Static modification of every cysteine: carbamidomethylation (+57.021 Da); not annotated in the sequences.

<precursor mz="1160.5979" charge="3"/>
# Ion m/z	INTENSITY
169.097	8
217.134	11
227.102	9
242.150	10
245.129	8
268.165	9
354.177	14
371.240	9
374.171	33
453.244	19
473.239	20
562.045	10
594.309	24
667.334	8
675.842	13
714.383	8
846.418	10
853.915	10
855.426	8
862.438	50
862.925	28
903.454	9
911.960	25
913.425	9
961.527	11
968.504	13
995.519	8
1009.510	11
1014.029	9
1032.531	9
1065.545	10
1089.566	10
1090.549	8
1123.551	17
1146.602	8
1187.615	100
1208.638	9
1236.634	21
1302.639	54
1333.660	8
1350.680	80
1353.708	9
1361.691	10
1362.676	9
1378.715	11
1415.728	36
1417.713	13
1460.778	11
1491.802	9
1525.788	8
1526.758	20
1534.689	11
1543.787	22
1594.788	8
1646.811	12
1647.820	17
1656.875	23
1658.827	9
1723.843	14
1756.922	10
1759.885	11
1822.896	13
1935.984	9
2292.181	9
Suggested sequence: LTRPGSSYFNLNPFEVLQIDPEVTDEEIKK with an M+1 precursor
Chance of being right: 0.90
Alternatives: none found
Mods: none | Matched intensity: 72% | Bond coverage: 15 of 29
Peaks accounted for:
y(8): 961.527
y(9): 1090.549
y(10): 1187.615
y(10)^2: 594.309
y(11): 1302.639
y(12): 1415.728
y(13): 1543.787
y(14): 1656.875
b(3): 371.240
b(8): 862.438
b(9): 1009.510
b(10): 1123.551
b(11): 1236.634
b(12): 1350.680
b(12)^2: 675.842
b(14): 1594.788
b(15): 1723.843
b(16): 1822.896
b(16)^2: 911.960
b(17): 1935.984
b(17)^2: 968.504
b(18)^2: 1032.531
b(20): 2292.181
b(20)^2: 1146.602
y(13)-H2O: 1525.788
y(13)-NH3: 1526.758
b(12)-NH3: 1333.660
b(12)-NH3^2: 667.334
b(15)-NH3^2: 853.915
b(16)-NH3^2: 903.454
a(11): 1208.638
int PF-CO: 217.134
int PE: 227.102
int LQ: 242.150
int PF: 245.129
int PFE: 374.171
int PFEV: 473.239
int PFEVLQ: 714.383

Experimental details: The sample material stems from Homo sapiens. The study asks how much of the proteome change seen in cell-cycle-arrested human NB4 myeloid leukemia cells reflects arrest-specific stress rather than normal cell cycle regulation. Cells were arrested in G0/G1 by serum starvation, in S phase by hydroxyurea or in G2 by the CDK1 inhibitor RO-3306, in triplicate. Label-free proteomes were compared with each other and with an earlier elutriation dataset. The sample: strain: NB4; material: cells; medium: RPMI-1640; method: label-free nanoLC-MS/MS, Q Exactive, Top10 HCD. Digestion was done with trypsin. The spectra were recorded with HCD fragmentation.